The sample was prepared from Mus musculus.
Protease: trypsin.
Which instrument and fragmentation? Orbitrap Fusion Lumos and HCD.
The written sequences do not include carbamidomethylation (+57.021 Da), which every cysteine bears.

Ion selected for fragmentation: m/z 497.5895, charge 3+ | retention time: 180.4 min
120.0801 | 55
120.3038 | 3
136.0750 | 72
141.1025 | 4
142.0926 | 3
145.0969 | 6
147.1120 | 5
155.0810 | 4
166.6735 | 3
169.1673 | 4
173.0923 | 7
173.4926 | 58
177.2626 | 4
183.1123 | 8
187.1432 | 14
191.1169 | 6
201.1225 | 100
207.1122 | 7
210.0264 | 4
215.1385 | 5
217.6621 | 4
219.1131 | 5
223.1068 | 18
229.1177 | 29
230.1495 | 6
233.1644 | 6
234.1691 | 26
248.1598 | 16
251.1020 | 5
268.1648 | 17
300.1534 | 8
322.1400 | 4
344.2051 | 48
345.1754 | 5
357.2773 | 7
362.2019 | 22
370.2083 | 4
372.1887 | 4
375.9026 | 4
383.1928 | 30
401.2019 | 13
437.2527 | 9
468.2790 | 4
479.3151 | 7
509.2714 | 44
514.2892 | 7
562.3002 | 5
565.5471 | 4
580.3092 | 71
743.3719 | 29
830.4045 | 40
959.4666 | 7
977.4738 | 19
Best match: DLATLFSYAFNTK
ID confidence: 0.99
Other candidates: none
Elemental formula: C70H103N15O21
Theoretical neutral mass: 1489.7453 Da
Precursor error: +0.9 ppm
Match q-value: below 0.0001
Protein: Nitric oxide synthase, inducible (Nos2, P29477)
Protein positions: 550-562
Precursor neutral mass: 1489.747 Da
Interpreted peaks: [(147.1120, "y1"), (248.1598, "y2"), (362.2019, "y3"), (509.2714, "y4"), (580.3092, "y5"), (743.3719, "y6"), (372.1887, "y6++"), (830.4045, "y7"), (977.4738, "y8"), (229.1177, "b2"), (300.1534, "b3"), (401.2019, "b4"), (514.2892, "b5"), (230.1495, "y2-H2O"), (345.1754, "y3-NH3"), (173.0923, "y3-NH3++"), (562.3002, "y5-H2O"), (959.4666, "y8-H2O"), (383.1928, "b4-H2O"), (201.1225, "a2"), (187.1432, "internal TL-CO"), (191.1169, "internal AF-CO"), (215.1385, "internal TL"), (219.1131, "internal AF"), (223.1068, "internal SY-CO"), (251.1020, "internal SY"), (322.1400, "internal SYA"), (120.0801, "imm(F)"), (136.0750, "imm(Y)")]